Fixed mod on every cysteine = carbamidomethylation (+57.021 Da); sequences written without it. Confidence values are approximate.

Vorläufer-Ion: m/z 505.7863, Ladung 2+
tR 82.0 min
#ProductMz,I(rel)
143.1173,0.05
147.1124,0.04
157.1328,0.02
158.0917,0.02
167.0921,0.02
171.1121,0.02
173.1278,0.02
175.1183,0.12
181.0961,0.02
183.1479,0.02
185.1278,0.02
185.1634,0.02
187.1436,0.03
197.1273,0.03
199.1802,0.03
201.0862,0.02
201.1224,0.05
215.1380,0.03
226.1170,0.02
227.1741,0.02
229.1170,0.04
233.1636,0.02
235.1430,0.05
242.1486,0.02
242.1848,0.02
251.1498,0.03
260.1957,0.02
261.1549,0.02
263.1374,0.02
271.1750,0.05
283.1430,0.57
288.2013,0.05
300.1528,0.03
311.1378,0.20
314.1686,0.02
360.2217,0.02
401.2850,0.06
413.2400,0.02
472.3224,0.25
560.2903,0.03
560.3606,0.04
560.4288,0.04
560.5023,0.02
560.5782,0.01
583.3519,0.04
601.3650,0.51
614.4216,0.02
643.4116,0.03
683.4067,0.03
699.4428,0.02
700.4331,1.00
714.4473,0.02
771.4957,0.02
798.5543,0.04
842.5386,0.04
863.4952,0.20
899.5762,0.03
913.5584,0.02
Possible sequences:
#1 FYVQ[Deamidated]ALLR (0.99)
Theoretical neutral mass: 1009.5597 Da
Intensity explained: 80%
Bonds covered: 7 of 7
Source protein: Kelch-like ECH-associated protein 1 (KEAP1, Q14145)
Species: Homo sapiens
Neutral mass: 1009.558 Da
Residues the ladder does not order: none
Fragment assignments: internal AL-28 157.1328, y1-17 158.0917, y1 175.1183, internal AL 185.1278, internal LL-28 199.1802, internal Q[Deamidated]A 201.0862, internal VQ[Deamidated]-28 201.1224, internal LL 227.1741, internal VQ[Deamidated] 229.1170, internal YV-28 235.1430, internal YV 263.1374, y2-17 271.1750, a2 283.1430, y2 288.2013, internal VQ[Deamidated]A 300.1528, b2 311.1378, internal Q[Deamidated]AL 314.1686, y3 401.2850, internal VQ[Deamidated]AL 413.2400, y4 472.3224, y5 601.3650, y6-17 683.4067, y6 700.4331, y7 863.4952

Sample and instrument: organism=Homo sapiens. Experimental condition: strain: NB4; material: cells; medium: RPMI-1640; method: label-free nanoLC-MS/MS, Q Exactive, Top10 HCD. The proteins underwent trypsin digestion. Tandem mass spectra were obtained by HCD.